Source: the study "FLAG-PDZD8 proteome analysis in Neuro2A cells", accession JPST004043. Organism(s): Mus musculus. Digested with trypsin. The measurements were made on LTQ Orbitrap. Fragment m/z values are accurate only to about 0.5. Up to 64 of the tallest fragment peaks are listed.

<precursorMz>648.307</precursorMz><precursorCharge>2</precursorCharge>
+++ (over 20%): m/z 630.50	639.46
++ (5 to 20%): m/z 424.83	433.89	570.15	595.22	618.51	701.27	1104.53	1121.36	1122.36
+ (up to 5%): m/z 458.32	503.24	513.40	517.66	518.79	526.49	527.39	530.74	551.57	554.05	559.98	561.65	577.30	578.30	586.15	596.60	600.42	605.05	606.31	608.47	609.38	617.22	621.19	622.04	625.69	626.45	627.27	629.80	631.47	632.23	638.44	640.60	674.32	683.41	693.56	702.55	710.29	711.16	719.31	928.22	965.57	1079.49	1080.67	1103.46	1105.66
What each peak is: {"595.22": "y4", "710.29": "y5", "433.89": "y6^2", "586.15": "b5", "701.27": "b6", "1121.36": "b9", "517.66": "y8-H2O^2", "1103.46": "b9-H2O", "1104.53": "b9-NH3", "639.46": "parent-H2O^2", "1105.66": "b9-NH3 iso1", "1122.36": "b9 iso1"}
Peptide candidates:
1. [+57.0215]-GEADRDTYRR [more likely than not, 75%]
Precursor neutral mass: 1294.599 Da